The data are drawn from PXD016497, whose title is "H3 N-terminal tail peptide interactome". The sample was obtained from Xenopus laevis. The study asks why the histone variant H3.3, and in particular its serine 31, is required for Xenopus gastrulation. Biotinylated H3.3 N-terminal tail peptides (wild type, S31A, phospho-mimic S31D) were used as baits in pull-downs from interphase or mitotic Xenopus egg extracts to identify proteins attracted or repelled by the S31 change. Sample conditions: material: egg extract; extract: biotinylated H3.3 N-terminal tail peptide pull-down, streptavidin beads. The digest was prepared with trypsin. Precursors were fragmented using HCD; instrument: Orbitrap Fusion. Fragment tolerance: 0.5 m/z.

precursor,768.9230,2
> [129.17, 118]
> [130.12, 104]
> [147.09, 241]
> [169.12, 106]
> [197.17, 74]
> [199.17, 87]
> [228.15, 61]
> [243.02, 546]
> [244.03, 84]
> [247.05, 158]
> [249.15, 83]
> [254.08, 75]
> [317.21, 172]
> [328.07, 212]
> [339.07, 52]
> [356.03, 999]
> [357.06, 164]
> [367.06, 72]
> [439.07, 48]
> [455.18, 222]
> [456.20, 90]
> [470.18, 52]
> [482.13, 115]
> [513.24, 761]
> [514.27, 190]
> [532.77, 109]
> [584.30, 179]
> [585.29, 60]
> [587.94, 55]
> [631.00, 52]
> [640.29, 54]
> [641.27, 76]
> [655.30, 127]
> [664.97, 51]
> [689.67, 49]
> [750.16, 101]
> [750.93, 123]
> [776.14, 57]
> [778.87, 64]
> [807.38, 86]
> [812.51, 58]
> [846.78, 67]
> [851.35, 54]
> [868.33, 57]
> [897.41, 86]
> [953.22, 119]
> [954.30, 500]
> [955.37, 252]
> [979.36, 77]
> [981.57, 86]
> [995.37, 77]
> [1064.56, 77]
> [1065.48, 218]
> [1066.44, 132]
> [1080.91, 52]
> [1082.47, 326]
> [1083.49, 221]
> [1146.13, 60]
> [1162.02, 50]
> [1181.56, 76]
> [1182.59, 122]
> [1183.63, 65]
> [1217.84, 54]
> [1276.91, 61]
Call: [Acetyl]-AELVQGQNAAPVGIK 0.99
Modified residues: acetylation on the N-terminus | Elemental formula: C67H113N19O22 | Bond coverage: 10 of 14 | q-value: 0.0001 | Organism: Xenopus laevis | Measured neutral mass: 1535.831 Da
What each peak is:
147.09  y1
243.02  b2
317.21  y3
328.07  a3
339.07  b3-17
356.03  b3
357.06  b3+i
455.18  b4
456.20  b4+i
513.24  y5
514.27  y5+i
584.30  y6
585.29  y6+i
640.29  b6
655.30  y7
897.41  y9
954.30  y10
955.37  y10+i
1064.56  y11-18
1065.48  y11-17
1066.44  y11-17+i
1082.47  y11
1083.49  y11+i
1181.56  y12